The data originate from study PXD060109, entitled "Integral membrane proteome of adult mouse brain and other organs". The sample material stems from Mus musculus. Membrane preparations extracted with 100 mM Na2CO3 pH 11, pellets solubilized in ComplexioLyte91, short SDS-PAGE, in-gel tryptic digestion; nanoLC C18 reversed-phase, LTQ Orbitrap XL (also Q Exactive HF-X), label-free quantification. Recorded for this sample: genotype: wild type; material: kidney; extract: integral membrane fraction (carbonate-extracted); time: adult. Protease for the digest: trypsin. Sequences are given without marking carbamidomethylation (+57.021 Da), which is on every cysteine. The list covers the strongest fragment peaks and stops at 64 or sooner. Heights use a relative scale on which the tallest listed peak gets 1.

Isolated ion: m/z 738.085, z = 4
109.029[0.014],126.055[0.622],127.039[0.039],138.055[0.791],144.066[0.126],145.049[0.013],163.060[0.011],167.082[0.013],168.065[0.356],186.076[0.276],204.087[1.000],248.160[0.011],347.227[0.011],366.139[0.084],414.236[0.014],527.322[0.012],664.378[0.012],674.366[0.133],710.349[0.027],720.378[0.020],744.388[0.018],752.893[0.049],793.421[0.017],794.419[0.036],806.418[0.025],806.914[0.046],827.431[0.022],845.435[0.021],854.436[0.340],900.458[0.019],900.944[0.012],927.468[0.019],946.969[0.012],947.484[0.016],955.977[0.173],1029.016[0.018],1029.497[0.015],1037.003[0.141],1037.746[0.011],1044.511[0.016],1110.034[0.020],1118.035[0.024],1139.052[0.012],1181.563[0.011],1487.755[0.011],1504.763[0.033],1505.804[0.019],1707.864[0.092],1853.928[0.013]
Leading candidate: VSQVLHEGGHN(HexNAc4Hex3Fuc1)VTK [probable, 90%]
Modifications: an N-glycan of composition HexNAc4Hex3Fuc1 on N11
Molecular formula: C120H197N25O60
Theoretical neutral mass: 2948.3133 Da
Cleavages seen: 7 of 13
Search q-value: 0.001
Neutral mass: 2948.311 Da
Annotated peaks: 138.055 HexNAc fragment oxonium, 144.066 HexNAc fragment oxonium, 168.065 HexNAc-2H2O oxonium, 186.076 HexNAc-H2O oxonium, 204.087 HexNAc oxonium, 248.160 y2, 347.227 y3, 366.139 HexHexNAc oxonium, 414.236 b4, 527.322 b5, 664.378 b6, 752.893 Y0^2+, 793.421 b7, 854.436 Y1^2+, 927.468 Y1+Fuc^2+, 955.977 Y2^2+, 1029.016 Y2+Fuc^2+, 1037.003 Y3^2+, 1044.511 b10, 1118.035 Y4^2+, 1707.864 Y1, 1853.928 Y1+Fuc